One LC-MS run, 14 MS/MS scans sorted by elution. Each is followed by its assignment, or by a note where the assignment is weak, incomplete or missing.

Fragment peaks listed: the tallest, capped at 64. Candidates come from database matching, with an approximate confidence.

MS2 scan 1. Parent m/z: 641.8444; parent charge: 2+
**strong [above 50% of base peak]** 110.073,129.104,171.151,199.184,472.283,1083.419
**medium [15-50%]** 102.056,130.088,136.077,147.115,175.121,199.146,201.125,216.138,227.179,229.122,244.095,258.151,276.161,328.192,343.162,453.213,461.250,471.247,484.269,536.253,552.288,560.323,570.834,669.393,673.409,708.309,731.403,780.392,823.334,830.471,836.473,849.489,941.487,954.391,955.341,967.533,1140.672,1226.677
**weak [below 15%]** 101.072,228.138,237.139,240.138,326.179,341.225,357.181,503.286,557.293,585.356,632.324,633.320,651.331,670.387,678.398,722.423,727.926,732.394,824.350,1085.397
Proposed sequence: DSIHVVEVQEK (0.99)
PTMs: none; Bond coverage: 7 of 10; Organism: Homo sapiens
Labelled peaks: 147.115 (y1), 276.161 (y2), 503.286 (y4), 632.324 (y5), 731.403 (y6), 830.471 (y7), 967.533 (y8), 484.269 (y8 2+), 453.213 (b4), 552.288 (b5), 326.179 (b6 2+), 780.392 (b7), 129.104 (y1-H2O), 130.088 (y1-NH3), 258.151 (y2-H2O), 633.320 (prec-NH3 2+), 328.192 (int(VVE)), 357.181 (int(EVQ)), 101.072 (Imm-Q), 102.056 (Imm-E), 110.073 (Imm-H)

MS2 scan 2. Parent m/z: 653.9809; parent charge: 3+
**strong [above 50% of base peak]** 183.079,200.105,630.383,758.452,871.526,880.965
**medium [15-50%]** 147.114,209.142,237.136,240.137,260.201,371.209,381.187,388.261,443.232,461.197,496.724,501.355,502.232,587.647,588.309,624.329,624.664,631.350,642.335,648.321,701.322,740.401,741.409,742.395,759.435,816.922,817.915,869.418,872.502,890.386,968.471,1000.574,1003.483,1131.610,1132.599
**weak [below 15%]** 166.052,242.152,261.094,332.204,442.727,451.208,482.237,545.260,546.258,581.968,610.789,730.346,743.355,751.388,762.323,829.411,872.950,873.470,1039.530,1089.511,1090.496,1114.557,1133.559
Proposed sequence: HVLC[Carbamidomethyl]HNC[Carbamidomethyl]AVEFNFGQK (0.50)
Labelled peaks: 147.114 (y1), 240.137 (y4 2+), 869.418 (y7), 968.471 (y8), 1039.530 (y9), 237.136 (b2), 381.187 (b6 2+), 461.197 (b7 2+), 496.724 (b8 2+), 546.258 (b9 2+), 332.204 (b3-H2O), 743.355 (b6-H2O), 209.142 (a2)

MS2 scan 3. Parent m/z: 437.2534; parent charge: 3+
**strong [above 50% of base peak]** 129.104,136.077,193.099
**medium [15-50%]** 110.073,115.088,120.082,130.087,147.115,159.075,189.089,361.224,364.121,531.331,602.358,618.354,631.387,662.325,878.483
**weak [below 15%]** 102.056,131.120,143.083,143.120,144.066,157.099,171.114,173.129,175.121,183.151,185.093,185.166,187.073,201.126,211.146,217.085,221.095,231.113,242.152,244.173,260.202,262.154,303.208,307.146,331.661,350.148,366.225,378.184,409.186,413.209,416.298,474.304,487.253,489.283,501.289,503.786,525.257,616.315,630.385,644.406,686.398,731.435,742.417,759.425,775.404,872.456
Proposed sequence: VGFKPSYGLVSR (0.98)
PTMs: none; Bond coverage: 7 of 11; Organism: Homo sapiens
Labelled peaks: 175.121 (y1), 262.154 (y2), 361.224 (y3), 474.304 (y4), 531.331 (y5), 878.483 (y8), 157.099 (b2), 129.104 (a2), 120.082 (Imm-F), 136.077 (Imm-Y)

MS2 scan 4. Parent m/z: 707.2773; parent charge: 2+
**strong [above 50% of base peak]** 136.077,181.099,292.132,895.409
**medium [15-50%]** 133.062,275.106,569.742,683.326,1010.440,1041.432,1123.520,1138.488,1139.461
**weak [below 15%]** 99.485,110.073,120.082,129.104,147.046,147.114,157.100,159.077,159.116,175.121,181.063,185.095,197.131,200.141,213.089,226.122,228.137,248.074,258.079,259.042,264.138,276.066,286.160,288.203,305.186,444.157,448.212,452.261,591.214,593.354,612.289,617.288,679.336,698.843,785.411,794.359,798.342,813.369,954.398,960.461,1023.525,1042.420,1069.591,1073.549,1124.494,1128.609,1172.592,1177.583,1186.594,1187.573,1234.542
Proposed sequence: DC[Carbamidomethyl]PSC[Carbamidomethyl]DMMELR (0.99)
PTMs: carbamidomethylation on C2 and carbamidomethylation on C5; Bond coverage: 7 of 10; Organism: Homo sapiens
Labelled peaks: 175.121 (y1), 288.203 (y2), 679.336 (y5), 794.359 (y6), 954.398 (y7), 1041.432 (y8), 1138.488 (y9), 569.742 (y9 2+), 276.066 (b2), 248.074 (a2)

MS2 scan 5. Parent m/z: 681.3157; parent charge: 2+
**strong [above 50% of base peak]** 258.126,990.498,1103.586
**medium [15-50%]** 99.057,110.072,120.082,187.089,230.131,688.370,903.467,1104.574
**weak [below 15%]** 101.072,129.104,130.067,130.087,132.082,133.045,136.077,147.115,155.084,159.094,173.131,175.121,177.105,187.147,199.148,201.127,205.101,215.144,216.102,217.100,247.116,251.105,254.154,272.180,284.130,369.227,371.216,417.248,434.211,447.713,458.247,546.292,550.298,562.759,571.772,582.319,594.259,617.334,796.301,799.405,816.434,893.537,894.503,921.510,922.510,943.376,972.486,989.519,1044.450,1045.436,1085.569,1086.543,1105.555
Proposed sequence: GFITFSDSEC[Carbamidomethyl]AK (0.75)
Labelled peaks: 147.115 (y1), 594.259 (y5), 796.301 (y7), 943.376 (y8), 1044.450 (y9), 205.101 (b2), 129.104 (y1-H2O), 130.087 (y1-NH3), 201.127 (y2-NH3), 187.089 (b2-H2O), 177.105 (a2), 120.082 (Imm-F), 133.045 (Imm-C(cam))

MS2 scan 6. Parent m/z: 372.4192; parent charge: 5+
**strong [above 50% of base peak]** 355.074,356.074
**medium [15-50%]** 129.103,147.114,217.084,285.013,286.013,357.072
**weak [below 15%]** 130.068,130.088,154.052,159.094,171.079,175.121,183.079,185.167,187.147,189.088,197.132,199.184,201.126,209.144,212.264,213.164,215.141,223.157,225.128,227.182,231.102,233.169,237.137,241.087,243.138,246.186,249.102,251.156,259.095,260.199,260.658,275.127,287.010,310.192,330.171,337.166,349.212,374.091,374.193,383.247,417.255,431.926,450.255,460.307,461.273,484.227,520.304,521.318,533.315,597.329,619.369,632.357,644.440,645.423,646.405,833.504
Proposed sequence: SELFAQHIVTIVHHVK (0.99)
PTMs: none; Bond coverage: 9 of 15; Organism: Homo sapiens
Labelled peaks: 147.114 (y1), 246.186 (y2), 383.247 (y3), 520.304 (y4), 260.658 (y4 2+), 619.369 (y5), 310.192 (y5 2+), 833.504 (y7), 417.255 (y7 2+), 461.273 (y12 3+), 217.084 (b2), 330.171 (b3), 129.103 (y1-H2O), 130.088 (y1-NH3), 189.088 (a2), 337.166 (int(AQH))

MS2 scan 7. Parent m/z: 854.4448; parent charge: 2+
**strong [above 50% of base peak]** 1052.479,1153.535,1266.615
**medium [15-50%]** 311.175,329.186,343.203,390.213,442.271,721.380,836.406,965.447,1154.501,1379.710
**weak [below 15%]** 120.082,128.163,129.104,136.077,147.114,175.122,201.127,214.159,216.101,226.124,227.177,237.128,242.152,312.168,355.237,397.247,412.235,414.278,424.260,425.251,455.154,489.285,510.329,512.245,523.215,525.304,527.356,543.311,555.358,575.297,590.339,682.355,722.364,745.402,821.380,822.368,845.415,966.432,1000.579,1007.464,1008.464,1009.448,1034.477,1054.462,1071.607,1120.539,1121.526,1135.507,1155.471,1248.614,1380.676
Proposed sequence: LSQLLTSEDMTVSQR (0.99)
PTMs: none; Bond coverage: 12 of 14; Organism: Homo sapiens
Labelled peaks: 175.122 (y1), 390.213 (y3), 489.285 (y4), 590.339 (y5), 721.380 (y6), 836.406 (y7), 965.447 (y8), 1052.479 (y9), 1153.535 (y10), 1266.615 (y11), 1379.710 (y12), 201.127 (b2), 329.186 (b3), 442.271 (b4), 555.358 (b5), 1034.477 (y9-H2O), 1135.507 (y10-H2O), 1248.614 (y11-H2O), 311.175 (b3-H2O), 424.260 (b4-H2O), 425.251 (b4-NH3), 414.278 (a4), 214.159 (int(QL-CO)), 216.101 (int(SQ)), 227.177 (int(LL)), 242.152 (int(QL)), 355.237 (int(QLL))

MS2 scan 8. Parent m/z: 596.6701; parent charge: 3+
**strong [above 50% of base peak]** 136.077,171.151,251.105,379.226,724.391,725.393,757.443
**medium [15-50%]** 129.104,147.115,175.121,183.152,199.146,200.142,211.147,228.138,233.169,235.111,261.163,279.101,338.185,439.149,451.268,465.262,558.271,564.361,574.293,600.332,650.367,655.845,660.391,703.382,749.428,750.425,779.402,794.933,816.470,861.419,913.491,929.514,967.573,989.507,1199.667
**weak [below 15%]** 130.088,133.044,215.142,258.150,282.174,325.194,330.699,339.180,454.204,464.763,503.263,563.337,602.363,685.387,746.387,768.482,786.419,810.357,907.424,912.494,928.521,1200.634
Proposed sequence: VVFLEPLKDTAAGQNGK selected as M+1 (0.99)
PTMs: none; Bond coverage: 9 of 16; Organism: Homo sapiens
Labelled peaks: 147.115 (y1), 503.263 (y5), 574.293 (y6), 746.387 (y8), 861.419 (y9), 989.507 (y10), 1199.667 (y12), 600.332 (y12 2+), 794.933 (y15 2+), 199.146 (b2), 685.387 (b6), 129.104 (y1-H2O), 130.088 (y1-NH3), 655.845 (y13-H2O 2+), 786.419 (y15-NH3 2+), 171.151 (a2)

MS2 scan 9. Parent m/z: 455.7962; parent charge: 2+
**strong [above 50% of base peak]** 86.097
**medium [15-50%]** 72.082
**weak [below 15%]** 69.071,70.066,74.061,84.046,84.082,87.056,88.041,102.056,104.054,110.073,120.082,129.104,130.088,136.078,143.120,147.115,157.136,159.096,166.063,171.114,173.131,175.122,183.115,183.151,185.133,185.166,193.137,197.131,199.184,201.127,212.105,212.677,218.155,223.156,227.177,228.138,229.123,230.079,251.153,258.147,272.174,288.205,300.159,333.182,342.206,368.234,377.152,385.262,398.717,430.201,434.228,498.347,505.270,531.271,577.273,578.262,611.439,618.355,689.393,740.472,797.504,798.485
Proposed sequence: LGELIPLR (0.80)
Labelled peaks: 175.122 (y1), 288.205 (y2), 385.262 (y3), 498.347 (y4), 611.439 (y5), 740.472 (y6), 797.504 (y7), 171.114 (b2), 300.159 (b3), 368.234 (y3-NH3), 143.120 (a2), 70.066 (Imm-P), 84.046 (Imm-E-H2O), 86.097 (Imm-L/I), 102.056 (Imm-E)

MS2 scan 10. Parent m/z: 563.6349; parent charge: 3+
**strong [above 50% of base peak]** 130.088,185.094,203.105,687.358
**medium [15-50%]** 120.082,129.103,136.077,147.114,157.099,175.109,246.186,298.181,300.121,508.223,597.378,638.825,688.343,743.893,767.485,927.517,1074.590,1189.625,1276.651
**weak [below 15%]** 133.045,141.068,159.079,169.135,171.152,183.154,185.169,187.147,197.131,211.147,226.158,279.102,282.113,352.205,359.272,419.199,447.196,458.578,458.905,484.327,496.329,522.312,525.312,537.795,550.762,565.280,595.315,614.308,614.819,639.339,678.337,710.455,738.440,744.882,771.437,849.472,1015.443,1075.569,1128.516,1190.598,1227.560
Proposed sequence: TTLPSDFC[Carbamidomethyl]GLTHLVK (0.99)
PTMs: carbamidomethylation on C8; Bond coverage: 13 of 14; Organism: Homo sapiens
Labelled peaks: 147.114 (y1), 246.186 (y2), 359.272 (y3), 496.329 (y4), 597.378 (y5), 710.455 (y6), 767.485 (y7), 927.517 (y8), 1074.590 (y9), 537.795 (y9 2+), 1189.625 (y10), 595.315 (y10 2+), 1276.651 (y11), 638.825 (y11 2+), 687.358 (y12 2+), 743.893 (y13 2+), 203.105 (b2), 129.103 (y1-H2O), 130.088 (y1-NH3), 678.337 (y12-H2O 2+), 185.094 (b2-H2O), 298.181 (b3-H2O), 175.109 (a2), 211.147 (int(LP)), 282.113 (int(PSD-H2O)), 300.121 (int(PSD)), 120.082 (Imm-F), 133.045 (Imm-C(cam))

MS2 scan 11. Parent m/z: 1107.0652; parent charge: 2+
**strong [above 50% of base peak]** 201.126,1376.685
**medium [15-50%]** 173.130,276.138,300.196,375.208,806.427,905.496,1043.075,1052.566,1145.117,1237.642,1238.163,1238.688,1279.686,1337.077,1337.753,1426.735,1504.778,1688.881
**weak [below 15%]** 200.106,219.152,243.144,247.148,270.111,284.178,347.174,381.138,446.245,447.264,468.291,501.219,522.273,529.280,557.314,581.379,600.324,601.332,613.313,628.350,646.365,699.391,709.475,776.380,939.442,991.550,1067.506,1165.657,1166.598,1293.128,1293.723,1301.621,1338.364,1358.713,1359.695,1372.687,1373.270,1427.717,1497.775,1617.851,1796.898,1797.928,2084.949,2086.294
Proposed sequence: EGTEPTTAFNLFVGNLNFNK (0.90)
PTMs: none; Bond coverage: 9 of 19; Organism: Homo sapiens
Labelled peaks: 522.273 (y4), 806.427 (y7), 905.496 (y8), 1052.566 (y9), 1165.657 (y10), 1279.686 (y11), 1426.735 (y12), 1497.775 (y13), 1796.898 (y16), 270.111 (b3-H2O)

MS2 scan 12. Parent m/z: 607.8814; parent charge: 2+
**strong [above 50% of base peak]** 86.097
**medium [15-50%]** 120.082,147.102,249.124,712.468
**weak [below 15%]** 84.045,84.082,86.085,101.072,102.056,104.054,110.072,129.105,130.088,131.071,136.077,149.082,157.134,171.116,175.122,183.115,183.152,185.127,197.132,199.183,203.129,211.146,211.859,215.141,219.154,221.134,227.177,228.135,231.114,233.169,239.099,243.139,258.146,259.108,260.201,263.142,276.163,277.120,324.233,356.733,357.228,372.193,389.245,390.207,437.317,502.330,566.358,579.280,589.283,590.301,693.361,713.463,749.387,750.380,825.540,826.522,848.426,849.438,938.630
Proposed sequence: EFLLPLLIEK (0.98)
PTMs: none; Bond coverage: 6 of 9; Organism: Homo sapiens
Labelled peaks: 276.163 (y2), 389.245 (y3), 502.330 (y4), 712.468 (y6), 356.733 (y6 2+), 825.540 (y7), 938.630 (y8), 277.120 (b2), 390.207 (b3), 826.522 (b7), 129.105 (y1-H2O), 130.088 (y1-NH3), 258.146 (y2-H2O), 259.108 (b2-H2O), 372.193 (b3-H2O), 102.056 (a1), 249.124 (a2), 183.152 (int(LP-CO)), 199.183 (int(LL-CO)), 211.146 (int(LP)), 215.141 (int(IE-CO)), 227.177 (int(LL)), 243.139 (int(IE)), 324.233 (int(LLP)), 437.317 (int(LLPL)), 566.358 (int(PLLIE)), 84.045 (Imm-E-H2O), 84.082 (Imm-K-NH3), 86.097 (Imm-L/I), 120.082 (Imm-F)

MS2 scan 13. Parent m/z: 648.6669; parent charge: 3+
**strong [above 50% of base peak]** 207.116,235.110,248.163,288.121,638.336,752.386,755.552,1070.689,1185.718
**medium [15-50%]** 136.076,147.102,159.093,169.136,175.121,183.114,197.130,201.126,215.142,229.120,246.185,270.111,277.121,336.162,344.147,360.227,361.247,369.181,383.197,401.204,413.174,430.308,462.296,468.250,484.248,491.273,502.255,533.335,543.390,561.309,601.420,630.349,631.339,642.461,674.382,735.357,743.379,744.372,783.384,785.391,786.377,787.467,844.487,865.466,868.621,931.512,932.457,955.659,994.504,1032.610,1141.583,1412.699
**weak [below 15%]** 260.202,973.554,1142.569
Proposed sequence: SFTPVGDVFELNFMNVK (0.99)
PTMs: none; Bond coverage: 11 of 16; Organism: Homo sapiens
Labelled peaks: 246.185 (y2), 360.227 (y3), 491.273 (y4), 638.336 (y5), 752.386 (y6), 865.466 (y7), 994.504 (y8), 1141.583 (y9), 1412.699 (y12), 235.110 (b2), 336.162 (b3), 735.357 (y6-NH3), 785.391 (b8-H2O), 932.457 (b9-H2O), 207.116 (a2), 369.181 (int(PVGD)), 468.250 (int(PVGDV))

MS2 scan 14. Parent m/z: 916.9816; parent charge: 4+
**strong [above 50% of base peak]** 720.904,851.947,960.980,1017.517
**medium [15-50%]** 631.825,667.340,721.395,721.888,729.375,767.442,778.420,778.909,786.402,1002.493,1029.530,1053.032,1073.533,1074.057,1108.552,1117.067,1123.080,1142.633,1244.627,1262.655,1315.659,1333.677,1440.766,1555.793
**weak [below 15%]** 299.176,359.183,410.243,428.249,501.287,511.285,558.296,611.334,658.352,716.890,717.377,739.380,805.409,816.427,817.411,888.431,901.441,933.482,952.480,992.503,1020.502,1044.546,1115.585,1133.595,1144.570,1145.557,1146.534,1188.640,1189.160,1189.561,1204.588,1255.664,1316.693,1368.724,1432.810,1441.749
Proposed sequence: GIGTVTFEQSIEAVQAISMFN[Deamidated]GQLLFDRPMHVK (0.90)
PTMs: deamidation on N21; Bond coverage: 17 of 32; Organism: Homo sapiens
Labelled peaks: 611.334 (y5), 767.442 (y6), 1029.530 (y8), 1142.633 (y9), 1440.766 (y12), 720.904 (y12 2+), 1555.793 (y13), 778.420 (y13 2+), 851.947 (y14 2+), 960.980 (y16 2+), 1017.517 (y17 2+), 1053.032 (y18 2+), 1117.067 (y19 2+), 428.249 (b5), 805.409 (b8), 933.482 (b9), 1020.502 (b10), 1133.595 (b11), 1333.677 (b13), 952.480 (y16-NH3 2+), 1108.552 (y19-NH3 2+), 410.243 (b5-H2O), 511.285 (b6-H2O), 658.352 (b7-H2O), 1002.493 (b10-H2O), 1115.585 (b11-H2O), 1244.627 (b12-H2O), 1315.659 (b13-H2O), 992.503 (a10)

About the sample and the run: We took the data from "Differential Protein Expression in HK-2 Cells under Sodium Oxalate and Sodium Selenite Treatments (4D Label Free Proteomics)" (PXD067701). Organism(s): Homo sapiens. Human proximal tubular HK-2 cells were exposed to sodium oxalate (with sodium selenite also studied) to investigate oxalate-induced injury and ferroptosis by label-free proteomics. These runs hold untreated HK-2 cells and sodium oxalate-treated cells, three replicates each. Recorded for this sample: strain: HK-2; material: cells. Peptides were produced with trypsin as the protease. Spectra from Q Exactive, fragmentation method HCD.